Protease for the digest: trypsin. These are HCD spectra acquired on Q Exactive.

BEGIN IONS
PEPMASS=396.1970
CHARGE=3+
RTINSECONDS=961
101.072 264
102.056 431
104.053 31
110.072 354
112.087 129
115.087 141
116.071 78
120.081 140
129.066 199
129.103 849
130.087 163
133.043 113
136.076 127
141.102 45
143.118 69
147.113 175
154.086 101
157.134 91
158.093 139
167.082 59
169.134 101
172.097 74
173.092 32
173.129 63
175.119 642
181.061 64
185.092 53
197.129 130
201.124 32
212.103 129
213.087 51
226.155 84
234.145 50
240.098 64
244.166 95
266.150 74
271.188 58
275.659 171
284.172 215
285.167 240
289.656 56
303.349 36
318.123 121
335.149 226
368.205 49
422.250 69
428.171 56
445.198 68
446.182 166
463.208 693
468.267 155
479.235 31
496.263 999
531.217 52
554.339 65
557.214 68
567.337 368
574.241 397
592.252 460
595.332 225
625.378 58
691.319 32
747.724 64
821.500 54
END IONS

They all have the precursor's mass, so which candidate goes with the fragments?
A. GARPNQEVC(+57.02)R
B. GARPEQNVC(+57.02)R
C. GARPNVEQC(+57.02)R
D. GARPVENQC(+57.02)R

C.

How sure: firm, 99%
Fragment assignments: y_1 (175.119), y_2 (335.149), y_3 (463.208), y_4 (592.252), y_5 (691.319), b_2 (129.066), b_3 (285.167), b_5 (496.263), b_6 (595.332), y_1-NH3 (158.093), y_2-NH3 (318.123), y_3-H2O (445.198), y_3-NH3 (446.182), y_4-H2O (574.241), b_5-NH3 (479.235), b_6-NH3^2 (289.656), a_2 (101.072), a_5 (468.267), a_6 (567.337), PN internal (212.103), RPN internal (368.205), imm E (102.056), imm R-NH3 (112.087), imm C(cam) (133.043)